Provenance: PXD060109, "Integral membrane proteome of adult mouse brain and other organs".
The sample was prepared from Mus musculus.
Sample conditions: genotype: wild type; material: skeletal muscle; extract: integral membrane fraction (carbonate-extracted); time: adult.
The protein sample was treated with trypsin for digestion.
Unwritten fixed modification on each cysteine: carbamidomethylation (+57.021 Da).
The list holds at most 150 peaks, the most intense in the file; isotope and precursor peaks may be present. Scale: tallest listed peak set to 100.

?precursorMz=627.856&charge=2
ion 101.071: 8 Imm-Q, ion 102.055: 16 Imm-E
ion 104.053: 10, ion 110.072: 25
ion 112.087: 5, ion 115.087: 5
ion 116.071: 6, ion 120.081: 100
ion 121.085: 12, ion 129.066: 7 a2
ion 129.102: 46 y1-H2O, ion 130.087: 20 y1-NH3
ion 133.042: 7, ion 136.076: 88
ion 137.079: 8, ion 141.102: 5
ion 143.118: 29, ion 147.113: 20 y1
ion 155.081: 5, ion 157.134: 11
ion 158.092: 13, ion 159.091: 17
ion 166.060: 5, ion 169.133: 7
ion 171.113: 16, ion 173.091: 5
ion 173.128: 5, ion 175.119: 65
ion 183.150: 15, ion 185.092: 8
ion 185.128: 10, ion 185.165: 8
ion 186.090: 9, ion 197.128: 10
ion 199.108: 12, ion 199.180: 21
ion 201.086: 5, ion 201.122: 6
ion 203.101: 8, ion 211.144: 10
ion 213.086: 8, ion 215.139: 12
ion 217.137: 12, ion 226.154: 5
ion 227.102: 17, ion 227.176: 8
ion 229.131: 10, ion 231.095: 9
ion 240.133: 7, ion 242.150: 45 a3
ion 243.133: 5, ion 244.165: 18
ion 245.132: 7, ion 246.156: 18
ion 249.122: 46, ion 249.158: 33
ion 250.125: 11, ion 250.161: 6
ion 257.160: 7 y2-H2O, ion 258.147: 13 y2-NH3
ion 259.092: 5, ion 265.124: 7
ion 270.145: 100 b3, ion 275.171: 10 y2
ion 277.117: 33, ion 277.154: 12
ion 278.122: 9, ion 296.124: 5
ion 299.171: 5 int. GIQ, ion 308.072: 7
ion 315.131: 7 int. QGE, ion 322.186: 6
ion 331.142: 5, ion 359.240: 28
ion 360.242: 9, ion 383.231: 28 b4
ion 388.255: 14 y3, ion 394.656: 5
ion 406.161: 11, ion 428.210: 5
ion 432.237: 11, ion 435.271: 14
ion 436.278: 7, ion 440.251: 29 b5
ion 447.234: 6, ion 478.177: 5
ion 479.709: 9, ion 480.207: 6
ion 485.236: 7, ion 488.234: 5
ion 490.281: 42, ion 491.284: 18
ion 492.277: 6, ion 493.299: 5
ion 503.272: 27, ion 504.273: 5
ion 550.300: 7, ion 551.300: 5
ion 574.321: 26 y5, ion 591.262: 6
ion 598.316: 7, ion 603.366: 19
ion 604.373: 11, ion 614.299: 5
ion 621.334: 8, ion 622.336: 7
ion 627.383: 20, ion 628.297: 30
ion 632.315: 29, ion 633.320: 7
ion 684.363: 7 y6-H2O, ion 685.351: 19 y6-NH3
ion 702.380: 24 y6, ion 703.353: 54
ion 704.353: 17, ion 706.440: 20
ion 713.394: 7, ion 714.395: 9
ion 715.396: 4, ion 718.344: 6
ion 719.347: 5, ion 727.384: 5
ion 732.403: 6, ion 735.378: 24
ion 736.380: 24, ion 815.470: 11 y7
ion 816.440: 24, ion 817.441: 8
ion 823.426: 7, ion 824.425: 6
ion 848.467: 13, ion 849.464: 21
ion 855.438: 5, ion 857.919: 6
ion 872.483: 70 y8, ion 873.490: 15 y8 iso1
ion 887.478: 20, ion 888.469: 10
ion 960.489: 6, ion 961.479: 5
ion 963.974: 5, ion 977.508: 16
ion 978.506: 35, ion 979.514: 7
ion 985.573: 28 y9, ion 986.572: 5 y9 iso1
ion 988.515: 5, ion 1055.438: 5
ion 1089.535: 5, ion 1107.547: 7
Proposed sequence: (fo)-GAILGIQGEIQK
Conf.: very likely
Modified residues: formylation on the N-terminus; Chemical formula: C55H95N15O18; Theoretical neutral mass: 1253.6980 Da; Cleavages seen: 8 of 11; From protein: Alpha-actinin-3 (Actn3, O88990); Location: 579-590; Species: Mus musculus; Neutral mass: 1253.697 Da; Residues the ladder does not order: G1-I3, G8-E9